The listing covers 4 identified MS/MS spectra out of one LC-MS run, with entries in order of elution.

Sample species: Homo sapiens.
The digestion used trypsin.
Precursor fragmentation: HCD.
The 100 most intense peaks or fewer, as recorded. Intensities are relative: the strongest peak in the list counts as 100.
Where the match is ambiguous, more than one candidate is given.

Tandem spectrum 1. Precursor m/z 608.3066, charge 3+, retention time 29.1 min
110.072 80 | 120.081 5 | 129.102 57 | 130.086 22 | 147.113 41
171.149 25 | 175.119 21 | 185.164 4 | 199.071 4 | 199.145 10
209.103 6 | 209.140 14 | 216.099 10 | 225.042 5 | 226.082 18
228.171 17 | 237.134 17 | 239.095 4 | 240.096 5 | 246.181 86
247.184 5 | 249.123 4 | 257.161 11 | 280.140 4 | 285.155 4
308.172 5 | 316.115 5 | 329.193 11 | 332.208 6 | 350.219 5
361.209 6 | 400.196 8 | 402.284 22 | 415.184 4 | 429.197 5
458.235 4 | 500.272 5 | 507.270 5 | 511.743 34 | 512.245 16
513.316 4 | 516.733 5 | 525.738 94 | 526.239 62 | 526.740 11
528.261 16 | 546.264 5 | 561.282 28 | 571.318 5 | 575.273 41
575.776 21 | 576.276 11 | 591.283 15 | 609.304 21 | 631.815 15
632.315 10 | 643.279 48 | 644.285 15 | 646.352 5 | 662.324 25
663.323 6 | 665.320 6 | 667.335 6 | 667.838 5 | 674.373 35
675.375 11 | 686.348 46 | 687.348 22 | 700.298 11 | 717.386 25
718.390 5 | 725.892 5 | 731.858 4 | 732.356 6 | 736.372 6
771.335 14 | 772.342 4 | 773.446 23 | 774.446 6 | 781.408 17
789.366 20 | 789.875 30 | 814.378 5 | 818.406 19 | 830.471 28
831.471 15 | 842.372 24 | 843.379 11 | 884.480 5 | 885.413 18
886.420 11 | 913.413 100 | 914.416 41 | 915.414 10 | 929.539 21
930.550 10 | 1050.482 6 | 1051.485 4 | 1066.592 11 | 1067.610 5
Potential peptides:
#1 RNEQN[+0.9840]GAAAHVIAEDVK	0.98
Chemical formula: C75H123N25O28
Ion assignments: 110.072 = imm(H), 129.102 = y1-H2O, 130.086 = y1-NH3, 147.113 = y1, 209.103 = int(AH), 209.140 = int(HV-CO), 228.171 = y2-H2O, 237.134 = int(HV), 246.181 = y2, 247.184 = y2 isotope, 280.140 = int(AAH), 308.172 = int(AHV), 316.115 = int(AED), 350.219 = int(HVI), 361.209 = y3, 400.196 = b3, 415.184 = int(AEDV), 429.197 = int(IAED), 516.733 = b10-H2O^2, 525.738 = b10^2, 526.239 = b10^2 isotope, 526.740 = b10^2 2nd isotope, 528.261 = b4, 561.282 = y5, 575.273 = b11^2, 575.776 = b11^2 isotope, 576.276 = b11^2 2nd isotope, 631.815 = b12^2, 632.315 = b12^2 isotope, 643.279 = b5, 644.285 = b5 isotope, 667.335 = b13^2, 667.838 = b13^2 isotope, 674.373 = y6, 675.375 = y6 isotope, 700.298 = b6, 731.858 = b14^2, 732.356 = b14^2 isotope, 771.335 = b7, 772.342 = b7 isotope, 773.446 = y7, 774.446 = y7 isotope, 789.366 = b15^2, 789.875 = b15^2 isotope, 814.378 = a8, 842.372 = b8, 843.379 = b8 isotope, 885.413 = a9, 886.420 = a9 isotope, 913.413 = b9, 914.416 = b9 isotope, 915.414 = b9 2nd isotope, 1050.482 = b10, 1051.485 = b10 isotope

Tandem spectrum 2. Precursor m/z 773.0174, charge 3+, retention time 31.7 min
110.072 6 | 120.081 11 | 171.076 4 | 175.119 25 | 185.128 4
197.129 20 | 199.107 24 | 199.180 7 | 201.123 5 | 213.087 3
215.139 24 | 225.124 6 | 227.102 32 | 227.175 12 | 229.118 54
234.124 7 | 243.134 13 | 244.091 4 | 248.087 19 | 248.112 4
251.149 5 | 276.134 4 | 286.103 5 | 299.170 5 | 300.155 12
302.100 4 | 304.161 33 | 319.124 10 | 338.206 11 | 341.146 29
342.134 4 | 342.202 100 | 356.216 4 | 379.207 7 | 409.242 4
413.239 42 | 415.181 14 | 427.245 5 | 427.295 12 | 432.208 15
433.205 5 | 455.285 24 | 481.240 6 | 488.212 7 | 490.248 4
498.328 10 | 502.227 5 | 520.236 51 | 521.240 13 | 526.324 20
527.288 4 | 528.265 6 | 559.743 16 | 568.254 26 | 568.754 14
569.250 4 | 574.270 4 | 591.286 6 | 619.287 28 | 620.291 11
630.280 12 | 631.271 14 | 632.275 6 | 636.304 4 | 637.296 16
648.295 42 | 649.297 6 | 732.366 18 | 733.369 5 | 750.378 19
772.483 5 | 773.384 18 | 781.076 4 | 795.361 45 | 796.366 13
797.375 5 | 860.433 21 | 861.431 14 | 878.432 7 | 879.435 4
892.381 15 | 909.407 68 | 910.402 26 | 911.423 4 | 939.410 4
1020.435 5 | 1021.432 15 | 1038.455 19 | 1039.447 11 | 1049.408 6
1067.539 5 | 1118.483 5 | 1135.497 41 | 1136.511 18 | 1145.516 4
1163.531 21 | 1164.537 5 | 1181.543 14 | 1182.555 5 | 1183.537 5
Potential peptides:
#1 ELEQHIQTSDPENFQSEER as its M+1 isotope	0.90
Chemical formula: C96H146N28O39
Ion assignments: 110.072 = imm(H), 120.081 = imm(F), 175.119 = y1, 199.107 = int(PE-CO), 213.087 = int(DP), 215.139 = a2, 225.124 = b2-H2O, 227.102 = int(PE), 243.134 = b2, 244.091 = int(EN), 251.149 = int(HI), 276.134 = int(FQ), 304.161 = y2, 341.146 = int(PEN), 379.207 = int(QHI), 433.205 = y3, 481.240 = b8-H2O^2, 488.212 = int(PENF), 490.248 = b8^2, 502.227 = y4-H2O, 520.236 = y4, 521.240 = y4 isotope, 559.743 = y9-NH3^2, 568.254 = y9^2, 568.754 = y9^2 isotope, 619.287 = b5-H2O, 620.291 = b5-H2O isotope, 630.280 = y5-H2O, 631.271 = y5-NH3, 632.275 = y5-NH3 isotope, 637.296 = b5, 648.295 = y5, 649.297 = y5 isotope, 732.366 = b6-H2O, 733.369 = b6-H2O isotope, 750.378 = b6, 795.361 = y6, 796.366 = y6 isotope, 797.375 = y6 2nd isotope, 860.433 = b7-H2O, 861.431 = b7-H2O isotope, 878.432 = b7, 879.435 = b7 isotope, 892.381 = y7-NH3, 909.407 = y7, 910.402 = y7 isotope, 1020.435 = y8-H2O, 1021.432 = y8-NH3, 1038.455 = y8, 1118.483 = y9-NH3, 1135.497 = y9, 1163.531 = b10-H2O, 1164.537 = b10-H2O isotope, 1181.543 = b10, 1182.555 = b10 isotope

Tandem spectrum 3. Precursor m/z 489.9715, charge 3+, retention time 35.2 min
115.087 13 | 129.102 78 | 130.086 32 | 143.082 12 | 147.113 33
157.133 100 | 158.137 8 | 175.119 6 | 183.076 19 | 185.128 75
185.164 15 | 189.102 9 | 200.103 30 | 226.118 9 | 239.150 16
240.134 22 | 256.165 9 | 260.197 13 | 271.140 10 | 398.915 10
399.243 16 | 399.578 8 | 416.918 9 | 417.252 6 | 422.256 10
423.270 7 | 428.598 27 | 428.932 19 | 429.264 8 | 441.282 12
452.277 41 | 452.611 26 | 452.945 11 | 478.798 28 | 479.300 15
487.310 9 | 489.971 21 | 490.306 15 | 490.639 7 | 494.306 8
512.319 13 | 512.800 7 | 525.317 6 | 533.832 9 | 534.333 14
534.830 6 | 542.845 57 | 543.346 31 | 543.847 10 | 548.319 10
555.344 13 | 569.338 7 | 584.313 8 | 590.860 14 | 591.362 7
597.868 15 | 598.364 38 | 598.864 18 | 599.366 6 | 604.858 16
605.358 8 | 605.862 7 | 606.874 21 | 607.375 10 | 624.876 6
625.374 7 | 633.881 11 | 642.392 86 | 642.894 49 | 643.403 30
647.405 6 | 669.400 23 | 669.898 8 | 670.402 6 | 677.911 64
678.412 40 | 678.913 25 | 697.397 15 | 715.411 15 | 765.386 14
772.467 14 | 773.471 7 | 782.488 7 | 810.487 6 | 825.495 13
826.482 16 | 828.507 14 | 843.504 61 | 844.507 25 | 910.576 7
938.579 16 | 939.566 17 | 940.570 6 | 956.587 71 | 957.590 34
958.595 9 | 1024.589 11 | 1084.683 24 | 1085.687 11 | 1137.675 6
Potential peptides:
#1 LAAQKLAERLNIK	0.99
Chemical formula: C65H118N20O18
Ion assignments: 115.087 = int(AA-CO), 129.102 = y1-H2O, 130.086 = y1-NH3, 143.082 = int(AA), 147.113 = y1, 157.133 = a2, 158.137 = a2 isotope, 185.128 = b2, 200.103 = int(AQ), 256.165 = b3, 260.197 = y2, 271.140 = int(AAQ), 422.256 = y7^2, 428.598 = y11^3, 428.932 = y11^3 isotope, 429.264 = y11^3 2nd isotope, 441.282 = int(AQKL), 452.277 = y12^3, 452.611 = y12^3 isotope, 452.945 = y12^3 2nd isotope, 478.798 = y8^2, 479.300 = y8^2 isotope, 489.971 = p^3, 490.306 = p^3 isotope, 490.639 = p^3 2nd isotope, 494.306 = b5-H2O, 512.319 = b5, 534.333 = y9-NH3^2, 534.830 = y9-NH3^2 isotope, 542.845 = y9^2, 543.346 = y9^2 isotope, 543.847 = y9^2 2nd isotope, 597.868 = y10-H2O^2, 598.364 = y10-NH3^2, 598.864 = y10-NH3^2 isotope, 599.366 = y10-NH3^2 2nd isotope, 604.858 = b11^2, 605.358 = b11^2 isotope, 605.862 = b11^2 2nd isotope, 606.874 = y10^2, 607.375 = y10^2 isotope, 633.881 = y11-NH3^2, 642.392 = y11^2, 642.894 = y11^2 isotope, 669.400 = y12-NH3^2, 669.898 = y12-NH3^2 isotope, 670.402 = y12-NH3^2 2nd isotope, 677.911 = y12^2, 678.412 = y12^2 isotope, 678.913 = y12^2 2nd isotope, 772.467 = y6, 773.471 = y6 isotope, 826.482 = y7-NH3, 843.504 = y7, 844.507 = y7 isotope, 938.579 = y8-H2O, 939.566 = y8-NH3, 940.570 = y8-NH3 isotope, 956.587 = y8, 957.590 = y8 isotope, 958.595 = y8 2nd isotope, 1084.683 = y9, 1085.687 = y9 isotope

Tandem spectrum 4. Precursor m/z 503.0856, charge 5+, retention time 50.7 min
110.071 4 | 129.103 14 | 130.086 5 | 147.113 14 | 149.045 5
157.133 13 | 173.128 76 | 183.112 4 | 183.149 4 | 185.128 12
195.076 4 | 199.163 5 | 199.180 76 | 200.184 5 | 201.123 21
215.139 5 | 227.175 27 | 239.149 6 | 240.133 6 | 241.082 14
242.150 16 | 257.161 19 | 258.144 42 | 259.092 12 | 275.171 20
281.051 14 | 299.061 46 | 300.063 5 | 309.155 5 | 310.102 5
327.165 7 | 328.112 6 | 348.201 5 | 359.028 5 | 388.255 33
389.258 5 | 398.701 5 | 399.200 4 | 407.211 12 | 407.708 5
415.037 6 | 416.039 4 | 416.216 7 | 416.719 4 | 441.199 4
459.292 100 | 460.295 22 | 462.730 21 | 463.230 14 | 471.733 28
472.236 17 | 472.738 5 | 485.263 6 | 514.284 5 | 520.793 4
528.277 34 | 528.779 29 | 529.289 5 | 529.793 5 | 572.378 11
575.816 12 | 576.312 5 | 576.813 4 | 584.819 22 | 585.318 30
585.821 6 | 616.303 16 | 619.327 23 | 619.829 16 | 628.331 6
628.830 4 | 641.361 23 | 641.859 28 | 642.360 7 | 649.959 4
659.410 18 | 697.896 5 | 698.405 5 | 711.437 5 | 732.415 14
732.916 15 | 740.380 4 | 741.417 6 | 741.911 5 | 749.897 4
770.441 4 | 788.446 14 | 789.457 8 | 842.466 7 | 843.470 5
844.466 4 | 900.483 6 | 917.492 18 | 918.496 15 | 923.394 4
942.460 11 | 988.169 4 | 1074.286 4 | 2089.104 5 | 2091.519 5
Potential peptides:
#1 LLPLHHMPTQLLSIEESLALQK	0.99
Chemical formula: C114H191N29O32S
Ion assignments: 110.071 = imm(H), 129.103 = y1-H2O, 130.086 = y1-NH3, 147.113 = y1, 157.133 = int(LA-CO), 173.128 = int(LS-CO), 183.112 = int(LS-H2O), 185.128 = int(LA), 199.180 = a2, 200.184 = a2 isotope, 201.123 = int(LS), 227.175 = b2, 241.082 = int(EE-H2O), 242.150 = int(QL), 257.161 = y2-H2O, 258.144 = y2-NH3, 259.092 = int(EE), 275.171 = y2, 309.155 = int(PTQ-H2O), 327.165 = int(PTQ), 348.201 = int(PLH), 388.255 = y3, 389.258 = y3 isotope, 459.292 = y4, 460.295 = y4 isotope, 485.263 = int(PLHH), 520.793 = b9^2, 572.378 = y5, 575.816 = b10-H2O^2, 576.312 = b10-H2O^2 isotope, 576.813 = b10-H2O^2 2nd isotope, 584.819 = b10^2, 585.318 = b10^2 isotope, 585.821 = b10^2 2nd isotope, 616.303 = int(PLHHM), 641.361 = b11^2, 641.859 = b11^2 isotope, 642.360 = b11^2 2nd isotope, 659.410 = y6, 697.896 = b12^2, 711.437 = b6, 732.415 = b13-H2O^2, 732.916 = b13-NH3^2, 741.417 = b13^2, 770.441 = y7-H2O, 788.446 = y7, 789.457 = y7 isotope, 842.466 = b7, 843.470 = b7 isotope, 844.466 = b7 2nd isotope, 917.492 = y8, 918.496 = y8 isotope